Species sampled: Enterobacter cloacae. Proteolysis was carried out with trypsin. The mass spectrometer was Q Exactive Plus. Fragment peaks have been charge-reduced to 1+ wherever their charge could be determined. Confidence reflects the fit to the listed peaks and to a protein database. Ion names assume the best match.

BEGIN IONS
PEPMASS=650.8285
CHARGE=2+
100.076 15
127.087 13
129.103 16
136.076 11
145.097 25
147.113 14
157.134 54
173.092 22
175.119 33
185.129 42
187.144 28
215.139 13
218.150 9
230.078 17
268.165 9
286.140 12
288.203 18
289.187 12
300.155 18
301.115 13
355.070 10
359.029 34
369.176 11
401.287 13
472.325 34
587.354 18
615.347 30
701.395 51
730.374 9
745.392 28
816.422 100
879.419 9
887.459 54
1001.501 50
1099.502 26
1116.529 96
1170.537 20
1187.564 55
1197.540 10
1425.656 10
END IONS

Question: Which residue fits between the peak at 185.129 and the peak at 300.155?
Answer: The gap equals 115.026 and corresponds to aspartate (D), which has a residue mass of 115.027.

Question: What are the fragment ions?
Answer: y1 (175.119); y2 (288.203); y3 (401.287); y4 (472.325); y5 (587.354); y6 (701.395); y7 (816.422); y8 (887.459); y9 (1001.501); y10 (1116.529); y11 (1187.564); b2 (185.129); b3 (300.155); y10-NH3 (1099.502); y11-NH3 (1170.537); a2 (157.134); int. DN (230.078); int. ADN (301.115)

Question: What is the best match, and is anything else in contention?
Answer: IADNADNDALLR
P(correct): 99%

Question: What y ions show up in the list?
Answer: y1, y2, y3, y4, y5, y6, y7, y8, y9, y10 and y11.

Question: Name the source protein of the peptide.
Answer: Uroporphyrinogen-III synthase (hemD, A0A7H8UAU1), residues 232 to 243; the same sequence is also encoded elsewhere (other genes: 8).